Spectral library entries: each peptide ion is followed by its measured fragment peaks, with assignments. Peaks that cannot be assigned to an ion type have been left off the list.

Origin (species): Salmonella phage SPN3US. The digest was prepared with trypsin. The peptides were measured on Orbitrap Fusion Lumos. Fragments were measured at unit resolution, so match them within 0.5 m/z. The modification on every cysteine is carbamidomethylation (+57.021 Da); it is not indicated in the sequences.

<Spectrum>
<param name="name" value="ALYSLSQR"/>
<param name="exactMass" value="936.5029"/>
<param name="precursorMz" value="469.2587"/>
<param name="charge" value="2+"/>
<mass>136.01 157.02 175.07 185.12 286.14 303.19 348.15 373.12 390.21 486.18 503.21 572.27 590.24 591.15 753.32 754.32 866.40</mass>
<rel>67 72 13 28 3 6 3 6 26 3 26 3 81 4 100 10 3</rel>
<annotation>"Y immonium" "a2 or y1-H2O" "y1" "b2" "y2-NH3" "y2" "b3" "y3-NH3" "y3" "y4-NH3" "y4" "y5-H2O" "y5" "y5 iso1" "y6" "y6 iso1" "y7"</annotation>
</Spectrum>
Chance of being right: 99%

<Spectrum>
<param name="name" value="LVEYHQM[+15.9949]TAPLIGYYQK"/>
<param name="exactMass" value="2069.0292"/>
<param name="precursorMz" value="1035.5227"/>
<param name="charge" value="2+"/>
<mass>110.04 129.08 136.06 147.07 185.17 213.15 257.13 258.10 275.15 324.25 342.14 438.22 439.21 601.23 602.27 614.30 641.26 642.25 658.24 770.29 771.35 772.30 783.61 929.68 981.42 1018.38 1019.34 1026.47 1052.51 1071.34 1089.37 1300.50</mass>
<rel>33 24 96 32 32 46 37 54 57 11 43 76 23 25 11 44 16 42 100 44 55 21 31 11 57 18 14 24 16 15 33 18</rel>
<annotation>"H immonium" "y1-H2O" "Y immonium" "y1" "a2" "b2" "y2-H2O" "y2-NH3" "y2" "b3-H2O" "b3" "y3" "y3 iso1" "y4" "y4 iso1" "a5" "y5-NH3" "b5" "y5" "b6" "y6" "y6 iso1" "y13^2" "y15^2" "y8" "b8" "b8 iso1" "prec-H2O^2" "y9" "b9-H2O" "b9" "y11"</annotation>
</Spectrum>
Chance of being right: 99%

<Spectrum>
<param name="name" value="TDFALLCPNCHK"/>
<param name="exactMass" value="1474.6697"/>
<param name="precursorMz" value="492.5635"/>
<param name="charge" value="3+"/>
<mass>110.12 120.12 129.11 147.19 189.13 217.13 328.23 348.13 408.32 444.19 637.29 655.22 815.28 928.33</mass>
<rel>30 78 100 54 32 46 19 43 24 21 27 78 38 16</rel>
<annotation>"H immonium" "F immonium" "y1-H2O" "y1" "a2" "b2" "y5^2" "y8^3" "y6^2" "y3" "y5-H2O" "y5" "y6" "y7"</annotation>
</Spectrum>
Chance of being right: 99%